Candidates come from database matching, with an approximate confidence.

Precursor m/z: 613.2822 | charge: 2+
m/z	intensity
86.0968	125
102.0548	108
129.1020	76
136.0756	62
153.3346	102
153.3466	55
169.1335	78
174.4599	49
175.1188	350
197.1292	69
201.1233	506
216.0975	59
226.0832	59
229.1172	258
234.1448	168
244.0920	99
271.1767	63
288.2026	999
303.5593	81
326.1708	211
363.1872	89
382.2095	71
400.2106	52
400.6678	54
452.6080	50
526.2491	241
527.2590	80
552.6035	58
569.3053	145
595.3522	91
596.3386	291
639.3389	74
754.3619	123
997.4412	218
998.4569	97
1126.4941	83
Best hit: VENEDIYESK
Chance of being right: 99%
Mods: none | Chemical formula: C52H80N12O22 | Calculated monoisotopic mass: 1224.5510 Da | Precursor error: -0.9 ppm | Backbone bonds with an ion: 7 of 9 | Protein's organism: Bos taurus | Order taken from the database: N3-E4, S9-K10
Peak assignments:
86.0968	125	imm L/I
102.0548	108	imm E
129.1020	76	y1-H2O
136.0756	62	imm Y
153.3346	102	none
153.3466	55	none
169.1335	78	none
174.4599	49	none
175.1188	350	none
197.1292	69	none
201.1233	506	a2
216.0975	59	none
226.0832	59	none
229.1172	258	b2
234.1448	168	y2
244.0920	99	none
271.1767	63	none
288.2026	999	none
303.5593	81	none
326.1708	211	none
363.1872	89	y3
382.2095	71	none
400.2106	52	none
400.6678	54	none
452.6080	50	none
526.2491	241	y4
527.2590	80	none
552.6035	58	none
569.3053	145	none
595.3522	91	none
596.3386	291	none
639.3389	74	y5
754.3619	123	y6
997.4412	218	y8
998.4569	97	none
1126.4941	83	y9

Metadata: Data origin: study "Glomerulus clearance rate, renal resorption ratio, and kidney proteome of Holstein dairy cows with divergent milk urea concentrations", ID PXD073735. The material is from Bos taurus. The digest was prepared with trypsin. For these measurements the instrument was Q Exactive HF.